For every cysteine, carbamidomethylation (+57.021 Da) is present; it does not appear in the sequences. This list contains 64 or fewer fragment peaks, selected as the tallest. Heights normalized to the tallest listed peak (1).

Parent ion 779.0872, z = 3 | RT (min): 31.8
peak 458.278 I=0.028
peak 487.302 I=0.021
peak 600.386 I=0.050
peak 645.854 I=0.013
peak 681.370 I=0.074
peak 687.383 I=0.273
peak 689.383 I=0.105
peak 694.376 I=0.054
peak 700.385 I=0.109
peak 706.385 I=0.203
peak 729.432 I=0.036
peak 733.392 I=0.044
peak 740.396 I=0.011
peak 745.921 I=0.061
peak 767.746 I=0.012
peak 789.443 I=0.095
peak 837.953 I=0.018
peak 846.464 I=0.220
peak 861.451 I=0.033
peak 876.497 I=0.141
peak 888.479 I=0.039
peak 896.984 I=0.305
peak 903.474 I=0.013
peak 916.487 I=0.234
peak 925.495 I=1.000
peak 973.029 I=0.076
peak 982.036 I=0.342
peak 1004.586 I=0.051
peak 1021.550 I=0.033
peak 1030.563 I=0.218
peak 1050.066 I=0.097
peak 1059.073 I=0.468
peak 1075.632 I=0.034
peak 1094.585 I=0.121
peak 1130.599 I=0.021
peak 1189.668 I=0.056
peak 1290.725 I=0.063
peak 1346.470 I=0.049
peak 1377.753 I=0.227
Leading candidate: FAGPLGTNSISTNAKFEIRSPK
Chance of being right: 99%
PTMs: none; Precursor mass error: +2.8 ppm; Share of listed intensity explained: 91%; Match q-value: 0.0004; Order taken from the database: R19-K22
Fragment annotation:
y4 487.302
y5 600.386
y6 729.432
y7 876.497
y8 1004.586
y9 1075.632
y10 1189.668
y11 1290.725
y11^2 645.854
y12 1377.753
y12^2 689.383
y13^2 745.921
y14^2 789.443
y15^2 846.464
y16^2 896.984
y17^2 925.495
y18^2 982.036
y19^2 1030.563
y19^3 687.383
y20^2 1059.073
y20^3 706.385
y21^2 1094.585
y15-NH3^2 837.953
y16-NH3^2 888.479
y17-H2O^2 916.487
y18-H2O^2 973.029
y19-H2O^2 1021.550
y20-H2O^2 1050.066

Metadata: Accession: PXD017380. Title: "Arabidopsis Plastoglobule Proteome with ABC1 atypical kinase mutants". Sample: Arabidopsis thaliana. Sample conditions: strain: Col-0; time: 2.5 weeks growth; medium: soil, 16 hour photoperiod. Enzymatic digestion was performed using trypsin. The spectra were recorded on Q Exactive.